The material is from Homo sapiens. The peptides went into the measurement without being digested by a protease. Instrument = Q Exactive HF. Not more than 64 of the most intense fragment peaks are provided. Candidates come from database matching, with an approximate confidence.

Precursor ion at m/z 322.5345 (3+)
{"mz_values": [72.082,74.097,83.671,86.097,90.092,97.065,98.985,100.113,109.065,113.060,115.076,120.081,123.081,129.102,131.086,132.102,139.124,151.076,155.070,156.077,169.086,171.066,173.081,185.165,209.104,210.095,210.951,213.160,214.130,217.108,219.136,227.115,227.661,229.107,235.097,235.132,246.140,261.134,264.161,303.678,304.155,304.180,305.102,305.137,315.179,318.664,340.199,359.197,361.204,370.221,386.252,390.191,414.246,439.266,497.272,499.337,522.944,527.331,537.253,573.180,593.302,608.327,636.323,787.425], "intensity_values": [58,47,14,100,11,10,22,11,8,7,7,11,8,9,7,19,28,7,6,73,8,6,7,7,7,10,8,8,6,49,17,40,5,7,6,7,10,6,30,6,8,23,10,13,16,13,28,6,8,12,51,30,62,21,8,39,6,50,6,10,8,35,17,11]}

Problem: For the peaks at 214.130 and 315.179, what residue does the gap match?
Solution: With a residue mass of 101.048, threonine (T) matches the gap of 101.049.

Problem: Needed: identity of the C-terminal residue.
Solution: Histidine, symbol H.

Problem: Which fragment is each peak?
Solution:
mz,ion
86.097,immonium L/I
156.077,y1
414.246,b4
72.082,immonium V
386.252,a4
527.331,b5
227.115,y2
499.337,a5
340.199,y3
439.266,y4
315.179,b3
209.104,y2-H2O
214.130,b2

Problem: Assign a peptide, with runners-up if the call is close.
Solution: GRTVLVIAH, 99%